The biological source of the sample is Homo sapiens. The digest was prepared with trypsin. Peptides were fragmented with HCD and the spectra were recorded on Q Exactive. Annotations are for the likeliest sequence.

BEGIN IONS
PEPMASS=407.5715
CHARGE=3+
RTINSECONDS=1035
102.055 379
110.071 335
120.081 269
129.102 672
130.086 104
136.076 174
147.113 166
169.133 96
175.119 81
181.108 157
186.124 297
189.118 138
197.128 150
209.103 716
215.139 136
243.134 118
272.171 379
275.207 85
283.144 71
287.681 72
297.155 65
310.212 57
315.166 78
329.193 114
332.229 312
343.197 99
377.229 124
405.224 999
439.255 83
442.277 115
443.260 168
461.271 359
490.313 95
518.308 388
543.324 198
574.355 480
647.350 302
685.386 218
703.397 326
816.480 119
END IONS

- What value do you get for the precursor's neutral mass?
  Neutral mass: 1219.693 Da; formula: (m/z − 1.00728) × 3.

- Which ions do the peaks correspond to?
  m/z 405.224: b_4
m/z 209.103: b_2
m/z 129.102: y_1-H2O
m/z 574.355: y_5
m/z 518.308: b_5
m/z 102.055: imm(E)
m/z 461.271: y_4
m/z 110.071: imm(H)
m/z 703.397: y_6
m/z 332.229: y_3
m/z 647.350: b_6
m/z 186.124: int GK
m/z 685.386: y_6-H2O
m/z 443.260: y_4-H2O
m/z 147.113: y_1
m/z 181.108: a_2
m/z 197.128: int PV
m/z 215.139: int LE-CO
m/z 377.229: a_4
m/z 816.480: y_7
m/z 243.134: int LE
m/z 130.086: y_1-NH3
m/z 343.197: y_6-H2O^2
m/z 169.133: int PV-CO
m/z 490.313: a_5
m/z 275.207: y_2
m/z 439.255: int PVLE
m/z 315.166: int EGK
m/z 287.681: y_5^2
m/z 297.155: int EGK-H2O
m/z 310.212: int PVL

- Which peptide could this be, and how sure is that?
  HAPVLELEGKK (confidence 0.99)

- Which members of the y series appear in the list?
  y1, y2, y3, y4, y5, y6 and y7.

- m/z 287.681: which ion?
  mz=287.681; ion=y_5^2; description=the last 5 residues (LEGKK), charge 2+